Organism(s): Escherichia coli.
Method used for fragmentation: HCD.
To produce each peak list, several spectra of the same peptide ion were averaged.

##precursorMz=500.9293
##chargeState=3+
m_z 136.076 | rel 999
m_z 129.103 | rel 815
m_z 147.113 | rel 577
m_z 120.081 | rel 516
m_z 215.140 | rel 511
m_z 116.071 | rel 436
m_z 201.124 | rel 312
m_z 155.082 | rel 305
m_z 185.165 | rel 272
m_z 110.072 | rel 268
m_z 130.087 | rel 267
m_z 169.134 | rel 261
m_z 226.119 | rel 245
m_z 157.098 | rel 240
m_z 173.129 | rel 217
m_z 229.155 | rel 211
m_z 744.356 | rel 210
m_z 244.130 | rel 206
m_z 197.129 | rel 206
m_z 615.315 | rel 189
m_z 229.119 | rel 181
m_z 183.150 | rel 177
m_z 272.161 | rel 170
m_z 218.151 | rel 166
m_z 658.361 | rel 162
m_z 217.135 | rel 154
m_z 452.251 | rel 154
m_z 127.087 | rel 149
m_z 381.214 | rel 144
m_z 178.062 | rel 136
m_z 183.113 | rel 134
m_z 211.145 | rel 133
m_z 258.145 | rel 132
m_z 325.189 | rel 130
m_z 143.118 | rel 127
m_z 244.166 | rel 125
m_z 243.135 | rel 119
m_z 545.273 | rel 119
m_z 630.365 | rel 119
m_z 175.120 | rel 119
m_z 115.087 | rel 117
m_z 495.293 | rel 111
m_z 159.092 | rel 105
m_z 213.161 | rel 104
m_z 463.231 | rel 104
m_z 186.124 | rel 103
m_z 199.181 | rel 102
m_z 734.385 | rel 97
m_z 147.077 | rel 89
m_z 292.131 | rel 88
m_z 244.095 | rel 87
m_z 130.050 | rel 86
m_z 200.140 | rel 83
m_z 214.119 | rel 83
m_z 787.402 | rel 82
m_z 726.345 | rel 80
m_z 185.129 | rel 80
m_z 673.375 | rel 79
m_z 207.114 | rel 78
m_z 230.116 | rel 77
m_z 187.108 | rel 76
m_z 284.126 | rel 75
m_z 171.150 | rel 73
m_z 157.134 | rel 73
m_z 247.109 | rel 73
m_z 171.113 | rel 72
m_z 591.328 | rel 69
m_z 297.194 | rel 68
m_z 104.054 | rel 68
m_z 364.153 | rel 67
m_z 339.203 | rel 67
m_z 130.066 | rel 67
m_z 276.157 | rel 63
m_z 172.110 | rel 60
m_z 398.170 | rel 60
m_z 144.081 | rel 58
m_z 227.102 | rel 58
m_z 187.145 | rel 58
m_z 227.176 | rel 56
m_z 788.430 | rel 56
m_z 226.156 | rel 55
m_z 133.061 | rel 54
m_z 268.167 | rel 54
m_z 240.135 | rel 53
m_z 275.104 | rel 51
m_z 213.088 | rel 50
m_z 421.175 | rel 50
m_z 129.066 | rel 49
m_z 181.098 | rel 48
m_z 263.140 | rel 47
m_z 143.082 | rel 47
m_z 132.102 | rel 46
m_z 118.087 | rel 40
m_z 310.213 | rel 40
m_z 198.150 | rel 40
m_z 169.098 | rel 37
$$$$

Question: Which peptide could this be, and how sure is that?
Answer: LPGAVGYVEYAYAK
ID confidence: 0.99

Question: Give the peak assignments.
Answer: y1-H2O at 129.103, y1-NH3 at 130.087, imm(Y) at 136.076, y1 at 147.113, a2 at 183.150, y2-H2O at 200.140, y2-NH3 at 201.124, b2 at 211.145, y2 at 218.151, int PGA at 226.119, b3 at 268.167, int PGAV at 325.189, b4 at 339.203, int EYA at 364.153, y3 at 381.214, int YAY at 398.170, y4 at 452.251, y13^3 at 463.231, b6 at 495.293, int PGAVGY at 545.273, y5 at 615.315, a7 at 630.365, b7 at 658.361, y6-H2O at 726.345, y6 at 744.356